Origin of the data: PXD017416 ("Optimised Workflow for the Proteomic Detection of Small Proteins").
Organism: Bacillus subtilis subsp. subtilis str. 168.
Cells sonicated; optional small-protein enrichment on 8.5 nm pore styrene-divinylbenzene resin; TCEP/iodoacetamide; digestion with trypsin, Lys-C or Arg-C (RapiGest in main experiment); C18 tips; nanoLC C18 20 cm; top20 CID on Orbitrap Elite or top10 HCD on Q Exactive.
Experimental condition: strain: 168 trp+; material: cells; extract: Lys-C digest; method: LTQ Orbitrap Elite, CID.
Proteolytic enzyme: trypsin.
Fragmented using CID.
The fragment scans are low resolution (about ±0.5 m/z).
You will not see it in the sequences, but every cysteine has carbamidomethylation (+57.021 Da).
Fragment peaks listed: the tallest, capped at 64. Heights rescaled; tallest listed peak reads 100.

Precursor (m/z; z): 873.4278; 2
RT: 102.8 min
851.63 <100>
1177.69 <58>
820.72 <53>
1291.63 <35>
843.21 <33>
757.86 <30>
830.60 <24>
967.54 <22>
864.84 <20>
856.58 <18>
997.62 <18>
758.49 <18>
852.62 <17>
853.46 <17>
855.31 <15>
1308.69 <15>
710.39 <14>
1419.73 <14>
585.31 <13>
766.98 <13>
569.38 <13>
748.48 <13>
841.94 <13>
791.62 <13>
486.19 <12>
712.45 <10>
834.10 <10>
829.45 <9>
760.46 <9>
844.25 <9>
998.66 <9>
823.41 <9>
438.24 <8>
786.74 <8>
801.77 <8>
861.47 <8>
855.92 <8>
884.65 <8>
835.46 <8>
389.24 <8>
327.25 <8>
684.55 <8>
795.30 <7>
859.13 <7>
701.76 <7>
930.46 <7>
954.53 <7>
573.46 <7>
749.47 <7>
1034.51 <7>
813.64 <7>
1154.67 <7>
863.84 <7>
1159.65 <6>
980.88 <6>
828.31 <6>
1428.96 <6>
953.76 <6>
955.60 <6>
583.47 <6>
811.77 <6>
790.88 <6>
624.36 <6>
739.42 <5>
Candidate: (carb)-GLIQNPLNNDGEYQK
Reliability: very likely, 85%
PTMs: carbamylation on the N-terminus
Chemical formula: C74H116N22O27
Precursor mass error: +1.7 ppm
Backbone bonds with an ion: 10 of 14
Protein: Uncharacterized protein YozI (yozI, O31838)
Peak assignments:
851.63 <100> <?>
1177.69 <58> <y10>
820.72 <53> <?>
1291.63 <35> <y11>
843.21 <33> <?>
757.86 <30> <?>
830.60 <24> <?>
967.54 <22> <y8>
864.84 <20> <?>
856.58 <18> <?>
997.62 <18> <?>
758.49 <18> <?>
852.62 <17> <?>
853.46 <17> <y7>
855.31 <15> <?>
1308.69 <15> <b12>
710.39 <14> <y12^2>
1419.73 <14> <y12>
585.31 <13> <?>
766.98 <13> <y13^2>
569.38 <13> <b5>
748.48 <13> <?>
841.94 <13> <?>
791.62 <13> <?>
486.19 <12> <?>
712.45 <10> <?>
834.10 <10> <?>
829.45 <9> <?>
760.46 <9> <?>
844.25 <9> <?>
998.66 <9> <?>
823.41 <9> <y14^2>
438.24 <8> <y3 or b4-NH3>
786.74 <8> <?>
801.77 <8> <?>
861.47 <8> <?>
855.92 <8> <?>
884.65 <8> <?>
835.46 <8> <y7-H2O>
389.24 <8> <?>
327.25 <8> <b3>
684.55 <8> <?>
795.30 <7> <?>
859.13 <7> <?>
701.76 <7> <?>
930.46 <7> <?>
954.53 <7> <?>
573.46 <7> <?>
749.47 <7> <?>
1034.51 <7> <?>
813.64 <7> <?>
1154.67 <7> <?>
863.84 <7> <?>
1159.65 <6> <y10-H2O>
980.88 <6> <?>
828.31 <6> <?>
1428.96 <6> <?>
953.76 <6> <?>
955.60 <6> <?>
583.47 <6> <?>
811.77 <6> <?>
790.88 <6> <?>
624.36 <6> <y5>
739.42 <5> <y6>